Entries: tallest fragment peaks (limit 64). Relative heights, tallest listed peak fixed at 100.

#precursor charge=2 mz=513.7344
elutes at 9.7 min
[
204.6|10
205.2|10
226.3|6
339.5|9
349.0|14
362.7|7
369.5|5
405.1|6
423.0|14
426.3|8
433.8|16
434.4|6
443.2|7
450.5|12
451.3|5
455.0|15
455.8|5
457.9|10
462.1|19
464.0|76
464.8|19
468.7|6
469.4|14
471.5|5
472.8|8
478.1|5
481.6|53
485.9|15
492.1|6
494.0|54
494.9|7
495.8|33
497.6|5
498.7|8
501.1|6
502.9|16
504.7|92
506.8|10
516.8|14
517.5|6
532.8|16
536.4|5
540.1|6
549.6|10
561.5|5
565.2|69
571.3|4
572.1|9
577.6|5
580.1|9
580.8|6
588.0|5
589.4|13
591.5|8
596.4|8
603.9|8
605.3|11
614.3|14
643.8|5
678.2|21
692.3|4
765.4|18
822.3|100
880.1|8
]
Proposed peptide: GM[+15.9949]GSLAAM[+15.9949]EK
ID confidence: 99%
Also possible: none
Theoretical neutral mass: 1025.4522 Da
Error: +2.0 ppm
Protein's organism: Trichococcus patagoniensis
Neutral mass: 1025.454 Da
Annotated peaks:
[
204.6|10 (unassigned)
205.2|10 (b2+)
226.3|6 (unassigned)
339.5|9 (y6++)
349.0|14 (b4+)
362.7|7 (unassigned)
369.5|5 (unassigned)
405.1|6 (y3-H2O+)
423.0|14 (y3+)
426.3|8 (unassigned)
433.8|16 (unassigned)
434.4|6 (unassigned)
443.2|7 (unassigned)
450.5|12 (unassigned)
451.3|5 (unassigned)
455.0|15 (unassigned)
455.8|5 (unassigned)
457.9|10 (unassigned)
462.1|19 (b5+)
464.0|76 (unassigned)
464.8|19 (unassigned)
468.7|6 (unassigned)
469.4|14 (unassigned)
471.5|5 (unassigned)
472.8|8 (unassigned)
478.1|5 (unassigned)
481.6|53 (unassigned)
485.9|15 (unassigned)
492.1|6 (unassigned)
494.0|54 (y4+)
494.9|7 (y4+ iso1)
495.8|33 (unassigned)
497.6|5 (unassigned)
498.7|8 (unassigned)
501.1|6 (unassigned)
502.9|16 (unassigned)
504.7|92 (precursor-H2O++)
506.8|10 (unassigned)
516.8|14 (unassigned)
517.5|6 (unassigned)
532.8|16 (unassigned)
536.4|5 (unassigned)
540.1|6 (unassigned)
549.6|10 (unassigned)
561.5|5 (unassigned)
565.2|69 (y5+)
571.3|4 (unassigned)
572.1|9 (unassigned)
577.6|5 (unassigned)
580.1|9 (unassigned)
580.8|6 (unassigned)
588.0|5 (unassigned)
589.4|13 (unassigned)
591.5|8 (unassigned)
596.4|8 (unassigned)
603.9|8 (unassigned)
605.3|11 (unassigned)
614.3|14 (unassigned)
643.8|5 (unassigned)
678.2|21 (y6+)
692.3|4 (unassigned)
765.4|18 (y7+)
822.3|100 (y8+)
880.1|8 (b9+)
]

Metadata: Biological source: Trichococcus patagoniensis. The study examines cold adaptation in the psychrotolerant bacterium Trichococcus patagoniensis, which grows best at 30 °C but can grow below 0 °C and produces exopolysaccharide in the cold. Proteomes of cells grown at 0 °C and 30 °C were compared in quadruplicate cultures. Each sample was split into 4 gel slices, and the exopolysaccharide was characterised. Sample conditions: strain: DSM 18806T; material: cells; treatment: growth at 30 °C; extract: French press lysate, in-gel tryptic digest; fraction: gel slice b. Digestion: trypsin. For these measurements the instrument was LTQ Orbitrap and fragmentation was done by CID. Fragments were measured at unit resolution, so match them within 0.5 m/z.